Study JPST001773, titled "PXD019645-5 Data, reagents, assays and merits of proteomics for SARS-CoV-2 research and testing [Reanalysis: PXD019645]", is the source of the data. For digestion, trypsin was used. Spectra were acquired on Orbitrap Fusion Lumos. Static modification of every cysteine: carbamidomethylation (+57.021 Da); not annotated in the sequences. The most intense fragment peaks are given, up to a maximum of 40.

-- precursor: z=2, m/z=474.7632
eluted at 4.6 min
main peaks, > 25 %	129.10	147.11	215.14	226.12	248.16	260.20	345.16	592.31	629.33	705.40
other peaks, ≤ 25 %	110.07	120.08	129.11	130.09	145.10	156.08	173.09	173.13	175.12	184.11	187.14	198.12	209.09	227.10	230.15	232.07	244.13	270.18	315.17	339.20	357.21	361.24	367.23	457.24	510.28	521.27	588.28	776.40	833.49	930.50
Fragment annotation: {"y1-H2O": 129.10, "y1-NH3": 130.09, "y1": 147.11, "IT-CO internal": 187.14, "IT internal": 215.14, "b2-H2O": 226.12, "b2-NH3": 227.10, "y2-H2O": 230.15, "AC internal": 232.07, "b2": 244.13, "y2": 248.16, "b3-H2O": 339.20, "LAC internal": 345.16, "b3": 357.21, "y3": 361.24, "y4": 521.27, "b5": 588.28, "y5": 592.31, "y6": 705.40, "y7": 833.49}
Candidates:
1. DKLACITK | almost certain
Modifications: only the fixed ones; Formula: C40H73N11O13S; Precursor error: +0.9 ppm; Explained intensity: 69%; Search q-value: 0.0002; Observed mass: 947.512 Da; Order not shown by the fragments: none